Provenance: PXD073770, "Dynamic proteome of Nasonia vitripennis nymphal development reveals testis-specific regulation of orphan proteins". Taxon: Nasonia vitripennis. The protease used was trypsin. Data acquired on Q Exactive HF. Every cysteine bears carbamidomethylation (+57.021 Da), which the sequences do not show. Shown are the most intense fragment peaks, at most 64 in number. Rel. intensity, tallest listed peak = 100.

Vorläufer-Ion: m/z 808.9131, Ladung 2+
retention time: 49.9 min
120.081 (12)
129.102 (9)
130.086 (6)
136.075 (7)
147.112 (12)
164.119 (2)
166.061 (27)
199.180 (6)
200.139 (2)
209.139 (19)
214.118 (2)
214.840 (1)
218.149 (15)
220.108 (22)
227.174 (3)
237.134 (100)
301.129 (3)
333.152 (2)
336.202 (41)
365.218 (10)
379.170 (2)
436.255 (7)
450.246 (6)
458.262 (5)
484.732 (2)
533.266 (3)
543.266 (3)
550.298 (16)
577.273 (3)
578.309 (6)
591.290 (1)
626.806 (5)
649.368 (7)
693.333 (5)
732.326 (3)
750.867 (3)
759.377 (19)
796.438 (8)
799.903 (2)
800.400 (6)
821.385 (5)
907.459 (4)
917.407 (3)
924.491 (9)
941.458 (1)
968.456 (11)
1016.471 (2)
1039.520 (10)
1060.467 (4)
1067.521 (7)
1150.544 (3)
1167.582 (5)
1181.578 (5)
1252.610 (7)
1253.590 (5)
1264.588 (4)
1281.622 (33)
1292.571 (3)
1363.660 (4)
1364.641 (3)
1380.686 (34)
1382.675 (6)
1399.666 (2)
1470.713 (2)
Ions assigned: Imm-F (120.081), y1-H2O (129.102), y1-NH3 (130.086), y1 (147.112), y2-H2O (200.139), a2 (209.139), int(VN) (214.118), y2 (218.149), b2 (237.134), b3 (336.202), y3 (365.218), y4 (436.255), b4 (450.246), b8++ (484.732), y5-NH3 (533.266), y5 (550.298), b5 (578.309), b10++ (591.290), b11++ (626.806), y6 (649.368), b6 (693.333), y13-NH3++ (750.867), y13++ (759.377), y7 (796.438), precursor-H2O++ (799.903), precursor-NH3++ (800.400), b7 (821.385), y8-NH3 (907.459), y8 (924.491), b8 (968.456), y9 (1039.520), b9 (1067.521), y10-NH3 (1150.544), y10 (1167.582), b10 (1181.578), b11 (1252.610), y11-NH3 (1264.588), y11 (1281.622), y12-NH3 (1363.660), y12 (1380.686), b12 (1399.666), b13 (1470.713)
Best match: VHVNQDQFVNAFAK 99%
Calculated monoisotopic mass: 1615.8107 Da; Bonds covered: 13 of 13; From protein: Uncharacterized protein (A0A7M7G0T6); Protein positions: 135-148; Protein's organism: Nasonia vitripennis; Measured neutral mass: 1615.812 Da